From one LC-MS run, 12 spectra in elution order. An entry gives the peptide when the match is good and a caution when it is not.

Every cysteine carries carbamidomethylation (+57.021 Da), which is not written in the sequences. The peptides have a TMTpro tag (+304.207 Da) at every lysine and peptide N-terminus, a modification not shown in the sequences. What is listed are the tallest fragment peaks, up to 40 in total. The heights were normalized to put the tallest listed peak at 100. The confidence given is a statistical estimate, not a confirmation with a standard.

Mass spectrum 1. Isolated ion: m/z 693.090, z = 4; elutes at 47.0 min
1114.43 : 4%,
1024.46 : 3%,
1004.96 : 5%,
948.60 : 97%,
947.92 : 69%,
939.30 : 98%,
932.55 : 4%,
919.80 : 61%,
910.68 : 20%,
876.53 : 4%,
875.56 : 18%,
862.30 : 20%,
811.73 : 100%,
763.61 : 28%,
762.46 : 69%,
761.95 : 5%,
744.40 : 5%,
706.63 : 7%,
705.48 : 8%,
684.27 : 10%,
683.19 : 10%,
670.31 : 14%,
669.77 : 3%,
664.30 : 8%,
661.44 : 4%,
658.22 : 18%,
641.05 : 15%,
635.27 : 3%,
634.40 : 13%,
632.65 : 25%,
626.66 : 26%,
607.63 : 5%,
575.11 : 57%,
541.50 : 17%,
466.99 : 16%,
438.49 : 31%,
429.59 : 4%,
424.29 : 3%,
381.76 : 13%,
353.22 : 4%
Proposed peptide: AEEAGIGDTPNQEDQAAGHVTQAR
ID confidence: 90%
Modifications: only the fixed ones
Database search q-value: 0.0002
Stretches of unproven order: A1-E3, P10-R24
Assigned peaks: 353.22 [b4++], 381.76 [b5++], 438.49 [b6++], 466.99 [b7++], 541.50 [y15+++], 575.11 [y16+++ or b9++], 632.65 [y18+++], 634.40 [b3], 635.27 [b3 M+1], 670.31 [y19+++], 705.48 [b4], 762.46 [b5], 763.61 [b5 M+1], 811.73 [y15++], 862.30 [y16++], 875.56 [b6], 876.53 [b6 M+1], 910.68 [y9 or y17-H2O++], 919.80 [y17++], 932.55 [b7], 947.92 [y18++]

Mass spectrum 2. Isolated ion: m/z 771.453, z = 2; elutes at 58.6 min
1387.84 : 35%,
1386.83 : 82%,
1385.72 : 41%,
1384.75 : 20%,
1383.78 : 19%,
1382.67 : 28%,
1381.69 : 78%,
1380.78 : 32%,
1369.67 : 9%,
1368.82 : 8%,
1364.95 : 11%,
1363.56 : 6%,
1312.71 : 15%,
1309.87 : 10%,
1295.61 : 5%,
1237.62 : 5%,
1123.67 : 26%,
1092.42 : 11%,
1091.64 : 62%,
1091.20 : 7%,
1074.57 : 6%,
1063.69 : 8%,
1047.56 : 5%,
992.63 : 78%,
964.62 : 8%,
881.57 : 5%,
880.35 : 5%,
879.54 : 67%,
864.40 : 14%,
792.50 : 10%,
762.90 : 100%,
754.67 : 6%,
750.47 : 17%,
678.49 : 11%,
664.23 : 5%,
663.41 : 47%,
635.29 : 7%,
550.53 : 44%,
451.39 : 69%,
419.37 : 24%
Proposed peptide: NMISNQVK
ID confidence: 99%
Modifications: only the fixed ones
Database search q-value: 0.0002
Source protein: Complexin-4 (Cplx4, Q80WM3)
Stretches of unproven order: none
Assigned peaks: 419.37 [b1], 451.39 [y1], 550.53 [y2], 635.29 [a3], 663.41 [b3], 664.23 [b3 M+1], 678.49 [y3], 750.47 [b4], 762.90 [parent-H2O++], 792.50 [y4], 864.40 [b5], 879.54 [y5], 880.35 [y5 M+1], 964.62 [a6], 992.63 [y6], 1063.69 [a7], 1074.57 [b7-NH3], 1091.64 [b7], 1123.67 [y7]

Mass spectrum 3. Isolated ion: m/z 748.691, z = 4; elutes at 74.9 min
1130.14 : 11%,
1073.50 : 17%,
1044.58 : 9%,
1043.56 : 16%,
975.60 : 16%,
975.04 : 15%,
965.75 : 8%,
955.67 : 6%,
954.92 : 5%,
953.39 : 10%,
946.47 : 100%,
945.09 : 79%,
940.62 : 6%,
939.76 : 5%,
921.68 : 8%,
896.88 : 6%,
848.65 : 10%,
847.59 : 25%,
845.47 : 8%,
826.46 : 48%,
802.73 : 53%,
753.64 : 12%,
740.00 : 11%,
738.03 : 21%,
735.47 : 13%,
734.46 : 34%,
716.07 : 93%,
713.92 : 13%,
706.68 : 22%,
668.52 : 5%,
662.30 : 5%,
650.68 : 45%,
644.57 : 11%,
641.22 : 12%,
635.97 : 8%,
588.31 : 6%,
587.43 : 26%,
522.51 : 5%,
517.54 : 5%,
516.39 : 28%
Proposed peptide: GATIPYRPKPASTPVIFAGGQVR
ID confidence: 90%
Modifications: only the fixed ones
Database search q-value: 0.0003
Source protein: Pcbp3 protein (Pcbp3, Q8CFQ6)
Stretches of unproven order: G1-T13, G19-R23
Assigned peaks: 516.39 [y5], 517.54 [y5 M+1], 522.51 [y10++], 587.43 [y6], 588.31 [y6 M+1], 650.68 [b13+++], 716.07 [b15+++], 734.46 [y7], 735.47 [y7 M+1], 753.64 [b16+++], 802.73 [b17+++], 826.46 [b18+++], 847.59 [y8], 848.65 [y8 M+1], 946.47 [y9], 975.04 [b13++], 1043.56 [y10 or y17++], 1073.50 [b15++], 1130.14 [b16++]

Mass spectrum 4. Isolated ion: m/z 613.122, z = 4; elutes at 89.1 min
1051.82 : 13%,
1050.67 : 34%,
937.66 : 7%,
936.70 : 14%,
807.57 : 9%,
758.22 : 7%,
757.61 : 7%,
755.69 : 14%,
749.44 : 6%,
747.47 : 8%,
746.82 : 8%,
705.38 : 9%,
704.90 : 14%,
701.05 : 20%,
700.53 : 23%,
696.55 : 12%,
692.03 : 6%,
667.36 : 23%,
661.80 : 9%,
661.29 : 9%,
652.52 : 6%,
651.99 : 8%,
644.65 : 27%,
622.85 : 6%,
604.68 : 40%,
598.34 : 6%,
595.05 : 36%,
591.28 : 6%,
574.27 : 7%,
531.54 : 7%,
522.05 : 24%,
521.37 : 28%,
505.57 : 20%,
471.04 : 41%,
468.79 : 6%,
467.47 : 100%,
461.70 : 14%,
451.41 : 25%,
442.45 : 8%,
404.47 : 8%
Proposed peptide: IILYENPNFTGKK
ID confidence: 99%
Modifications: only the fixed ones
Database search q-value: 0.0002
Source protein: Beta-crystallin B2 (Crybb2, P62696)
Stretches of unproven order: I1-I2
Assigned peaks: 442.45 [y2++], 451.41 [y1], 467.47 [y7+++], 471.04 [y3++], 505.57 [y8+++], 521.37 [y4++], 531.54 [b2], 595.05 [y5++], 644.65 [b3], 651.99 [y6++], 700.53 [y7++], 704.90 [b9++], 755.69 [b10++], 757.61 [y8++], 807.57 [b4], 936.70 [b5], 937.66 [b5 M+1], 1050.67 [b6], 1051.82 [b6 M+1]

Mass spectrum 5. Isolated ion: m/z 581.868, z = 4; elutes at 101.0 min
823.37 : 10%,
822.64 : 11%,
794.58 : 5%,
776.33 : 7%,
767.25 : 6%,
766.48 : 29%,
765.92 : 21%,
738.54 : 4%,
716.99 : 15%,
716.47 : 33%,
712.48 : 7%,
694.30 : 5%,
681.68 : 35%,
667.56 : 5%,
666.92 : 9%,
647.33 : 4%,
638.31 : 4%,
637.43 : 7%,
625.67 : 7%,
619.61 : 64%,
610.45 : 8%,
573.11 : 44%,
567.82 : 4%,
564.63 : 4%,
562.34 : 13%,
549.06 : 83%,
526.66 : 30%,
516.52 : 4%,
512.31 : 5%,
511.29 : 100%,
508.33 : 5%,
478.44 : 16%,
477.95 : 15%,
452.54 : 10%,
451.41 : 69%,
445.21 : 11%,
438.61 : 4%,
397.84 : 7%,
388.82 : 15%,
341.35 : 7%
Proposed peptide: QWKPALVVLTEK
ID confidence: 99%
Modifications: only the fixed ones
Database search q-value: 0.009
Source protein: Beta-1-syntrophin (Sntb1, Q99L88)
Stretches of unproven order: Q1-W2, P4-L6, T10-E11
Assigned peaks: 451.41 [y1], 452.54 [y1 M+1], 526.66 [b3++], 619.61 [b2], 666.92 [b6++], 681.68 [y3], 716.47 [b7++], 766.48 [b8++], 794.58 [y4], 822.64 [b9++]

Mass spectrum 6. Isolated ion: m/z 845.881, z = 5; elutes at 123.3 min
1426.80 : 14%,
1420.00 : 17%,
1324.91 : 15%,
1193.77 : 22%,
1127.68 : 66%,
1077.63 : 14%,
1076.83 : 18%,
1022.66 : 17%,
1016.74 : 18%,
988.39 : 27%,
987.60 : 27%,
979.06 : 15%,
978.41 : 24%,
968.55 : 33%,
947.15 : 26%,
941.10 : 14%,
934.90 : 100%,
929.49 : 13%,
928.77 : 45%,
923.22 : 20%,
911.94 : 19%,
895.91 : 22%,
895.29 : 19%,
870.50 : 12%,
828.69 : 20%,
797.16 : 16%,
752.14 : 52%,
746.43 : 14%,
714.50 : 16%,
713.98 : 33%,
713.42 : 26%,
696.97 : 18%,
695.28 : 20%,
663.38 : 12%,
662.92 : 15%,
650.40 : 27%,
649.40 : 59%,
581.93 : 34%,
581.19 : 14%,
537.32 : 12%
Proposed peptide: LAGAWASEAYTPQGLKPVSTEAPPIIFATPTK
ID confidence: 60%
Assigned peaks: 649.40 [y3], 650.40 [y3 M+1], 968.55 [y6]

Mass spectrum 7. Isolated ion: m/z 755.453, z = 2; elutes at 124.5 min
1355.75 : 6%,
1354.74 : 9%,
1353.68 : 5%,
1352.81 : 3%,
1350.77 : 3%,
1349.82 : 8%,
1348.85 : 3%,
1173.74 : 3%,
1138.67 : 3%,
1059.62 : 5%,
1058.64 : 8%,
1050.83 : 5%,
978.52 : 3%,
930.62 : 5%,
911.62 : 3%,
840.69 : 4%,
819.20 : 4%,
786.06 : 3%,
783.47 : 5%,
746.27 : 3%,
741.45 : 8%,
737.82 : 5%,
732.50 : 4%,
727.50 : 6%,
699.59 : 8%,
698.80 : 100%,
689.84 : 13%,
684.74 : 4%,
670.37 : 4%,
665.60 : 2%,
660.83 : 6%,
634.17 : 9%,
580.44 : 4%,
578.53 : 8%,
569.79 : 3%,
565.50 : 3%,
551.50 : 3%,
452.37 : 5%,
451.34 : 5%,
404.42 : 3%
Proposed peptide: FFALFEK
ID confidence: 90%
Modifications: only the fixed ones
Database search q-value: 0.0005
Source protein: Inositol hexakisphosphate and diphosphoinositol-pentakisphosphate kinase 1 (Ppip5k1, A2ARP1)
Stretches of unproven order: none
Assigned peaks: 451.34 [y1], 452.37 [b1], 580.44 [y2], 670.37 [b3], 727.50 [y3], 783.47 [b4], 840.69 [y4], 911.62 [y5], 930.62 [b5], 1058.64 [y6], 1059.62 [b6]

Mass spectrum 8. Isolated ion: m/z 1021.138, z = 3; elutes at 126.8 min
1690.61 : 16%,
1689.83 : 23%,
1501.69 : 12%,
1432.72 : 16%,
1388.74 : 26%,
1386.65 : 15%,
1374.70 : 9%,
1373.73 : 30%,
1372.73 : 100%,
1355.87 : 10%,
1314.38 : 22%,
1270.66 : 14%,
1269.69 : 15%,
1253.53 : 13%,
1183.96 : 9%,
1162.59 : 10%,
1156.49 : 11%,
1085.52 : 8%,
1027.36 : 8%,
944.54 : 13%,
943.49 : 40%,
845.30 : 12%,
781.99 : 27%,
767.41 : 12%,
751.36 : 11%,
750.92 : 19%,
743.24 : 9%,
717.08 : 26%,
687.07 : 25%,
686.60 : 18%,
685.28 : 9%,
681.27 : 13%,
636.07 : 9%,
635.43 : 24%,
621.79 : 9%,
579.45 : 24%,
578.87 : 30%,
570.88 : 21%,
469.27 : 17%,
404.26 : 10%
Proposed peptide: VDSGCWM(ox)LYEQPNFAGCQYFLR
ID confidence: 90%
Modifications: oxidation on M7
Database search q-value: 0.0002
Stretches of unproven order: D2-W6, P12-A15, G16-Y19, F20-R22
Assigned peaks: 404.26 [b1], 578.87 [b7++], 635.43 [a4 or b8++], 687.07 [y11++], 717.08 [b9++], 750.92 [y12++], 845.30 [b11++], 943.49 [y7], 944.54 [y7 M+1], 1027.36 [y16++], 1156.49 [b7], 1269.69 [b8], 1270.66 [b8 M+1], 1314.38 [b19++], 1372.73 [y11], 1373.73 [y11 M+1], 1432.72 [b9], 1689.83 [b11]

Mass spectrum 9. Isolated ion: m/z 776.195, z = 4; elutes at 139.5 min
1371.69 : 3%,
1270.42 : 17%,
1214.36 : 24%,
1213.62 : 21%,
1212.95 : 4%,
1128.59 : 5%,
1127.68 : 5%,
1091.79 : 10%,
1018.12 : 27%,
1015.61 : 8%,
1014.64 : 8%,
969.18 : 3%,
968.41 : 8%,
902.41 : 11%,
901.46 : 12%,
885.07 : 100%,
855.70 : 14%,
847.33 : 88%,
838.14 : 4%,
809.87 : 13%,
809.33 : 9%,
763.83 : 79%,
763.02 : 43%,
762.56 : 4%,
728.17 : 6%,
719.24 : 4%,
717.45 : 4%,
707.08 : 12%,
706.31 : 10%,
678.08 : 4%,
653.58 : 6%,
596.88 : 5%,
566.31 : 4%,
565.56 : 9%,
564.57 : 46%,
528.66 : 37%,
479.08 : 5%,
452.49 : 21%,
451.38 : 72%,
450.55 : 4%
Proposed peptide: DRIPGIVPMQIPSPEVFEDLIK
ID confidence: 90%
Modifications: only the fixed ones
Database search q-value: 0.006
Source protein: Retinol-binding protein 3 (Rbp3, P49194)
Stretches of unproven order: D1-I6, P8-Q10, P12-E15, V16-D19
Assigned peaks: 451.38 [y1], 452.49 [y1 M+1], 479.08 [b6++], 528.66 [b7++], 564.57 [y2], 565.56 [y2 M+1], 706.31 [b10++], 763.02 [b11++], 901.46 [y13-NH3++ or y13-H2O++], 968.41 [b15++], 1213.62 [b19++]

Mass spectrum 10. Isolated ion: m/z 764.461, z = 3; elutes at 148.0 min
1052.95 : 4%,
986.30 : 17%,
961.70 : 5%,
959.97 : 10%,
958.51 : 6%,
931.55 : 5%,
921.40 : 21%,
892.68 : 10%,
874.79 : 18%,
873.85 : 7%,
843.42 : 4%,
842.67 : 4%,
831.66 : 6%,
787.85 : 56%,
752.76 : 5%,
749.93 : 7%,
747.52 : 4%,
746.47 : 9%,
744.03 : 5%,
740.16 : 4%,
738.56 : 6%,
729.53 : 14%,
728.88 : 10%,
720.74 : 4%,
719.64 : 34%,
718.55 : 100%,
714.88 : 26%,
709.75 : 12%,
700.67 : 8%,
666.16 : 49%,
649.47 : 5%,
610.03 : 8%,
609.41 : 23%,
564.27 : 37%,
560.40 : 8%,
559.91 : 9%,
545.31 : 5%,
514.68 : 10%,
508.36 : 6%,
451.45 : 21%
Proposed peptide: VLQEALCVISGVPGLK
ID confidence: 90%
Modifications: only the fixed ones
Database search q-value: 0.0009
Source protein: Stalled ribosome sensor GCN1 (Gcn1, E9PVA8)
Stretches of unproven order: V1-L6, G11-V12, P13-G14
Assigned peaks: 451.45 [y1], 559.91 [b7++], 564.27 [y2], 609.41 [b8++], 666.16 [b9++], 709.75 [b10++], 718.55 [y4], 719.64 [y4 M+1], 746.47 [a4], 787.85 [b12++], 874.79 [y6], 921.40 [b15++], 958.51 [b6], 961.70 [y7]

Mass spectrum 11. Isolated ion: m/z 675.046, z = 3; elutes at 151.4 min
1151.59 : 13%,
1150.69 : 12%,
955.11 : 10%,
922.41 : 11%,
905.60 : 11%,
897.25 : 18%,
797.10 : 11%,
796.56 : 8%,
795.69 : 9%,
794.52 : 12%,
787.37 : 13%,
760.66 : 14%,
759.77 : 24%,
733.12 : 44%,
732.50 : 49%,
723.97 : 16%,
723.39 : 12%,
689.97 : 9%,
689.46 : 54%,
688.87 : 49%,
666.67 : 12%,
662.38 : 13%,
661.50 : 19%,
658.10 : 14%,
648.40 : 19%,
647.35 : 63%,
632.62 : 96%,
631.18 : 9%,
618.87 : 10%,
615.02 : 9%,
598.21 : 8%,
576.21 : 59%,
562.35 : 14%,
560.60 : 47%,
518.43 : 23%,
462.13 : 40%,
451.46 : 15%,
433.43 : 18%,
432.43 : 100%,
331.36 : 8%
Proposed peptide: VLELYLDLLSQPCR
ID confidence: 99%
Modifications: only the fixed ones
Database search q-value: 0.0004
Source protein: Glutathione S-transferase theta-1 (Gstt1, Q64471)
Stretches of unproven order: V1-L4, L6-D7, P12-R14
Assigned peaks: 432.43 [y3], 433.43 [y3 M+1], 462.13 [b5++], 560.60 [y4], 576.21 [b7++], 632.62 [b8++], 647.35 [y5], 648.40 [y5 M+1], 688.87 [b9++ or y11++], 732.50 [b10++], 759.77 [b4]

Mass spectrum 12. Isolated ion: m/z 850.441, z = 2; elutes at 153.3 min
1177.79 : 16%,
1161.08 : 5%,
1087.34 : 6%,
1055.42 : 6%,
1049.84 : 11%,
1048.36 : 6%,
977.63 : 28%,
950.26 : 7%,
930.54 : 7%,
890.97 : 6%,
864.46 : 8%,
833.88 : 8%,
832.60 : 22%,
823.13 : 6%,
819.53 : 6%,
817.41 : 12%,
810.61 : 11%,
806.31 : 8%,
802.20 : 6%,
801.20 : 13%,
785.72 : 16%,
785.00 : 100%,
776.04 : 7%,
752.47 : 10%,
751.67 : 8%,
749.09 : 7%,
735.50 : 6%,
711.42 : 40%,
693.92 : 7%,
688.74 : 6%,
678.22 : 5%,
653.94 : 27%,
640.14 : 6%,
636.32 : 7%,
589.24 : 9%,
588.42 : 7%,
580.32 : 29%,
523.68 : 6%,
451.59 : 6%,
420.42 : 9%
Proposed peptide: DPFAELSLEDFL
ID confidence: 90%
Modifications: only the fixed ones
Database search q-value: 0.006
Source protein: Phosphatidylinositol binding clathrin assembly protein (Picalm, A0A1L1SUR7)
Stretches of unproven order: P2-A4, S7-L8, E9-L12
Assigned peaks: 420.42 [b1], 735.50 [b4], 864.46 [b5], 977.63 [b6], 1177.79 [b8]

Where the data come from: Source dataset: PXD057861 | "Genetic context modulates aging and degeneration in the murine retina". Sample: Mus musculus. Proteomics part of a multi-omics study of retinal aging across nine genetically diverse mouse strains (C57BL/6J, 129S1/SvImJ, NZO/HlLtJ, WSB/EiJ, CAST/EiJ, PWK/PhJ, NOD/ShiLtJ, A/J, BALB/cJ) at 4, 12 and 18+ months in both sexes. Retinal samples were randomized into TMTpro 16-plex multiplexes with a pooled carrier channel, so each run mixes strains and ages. Recorded for this sample: material: retina; mixed conditions: nine mouse strains at 4, 12 and 18 months, both sexes, plus pooled carrier channel. Protein digestion was performed with trypsin. These are CID spectra acquired on Orbitrap Eclipse. Low-resolution MS/MS; allow 0.5 m/z on fragment masses.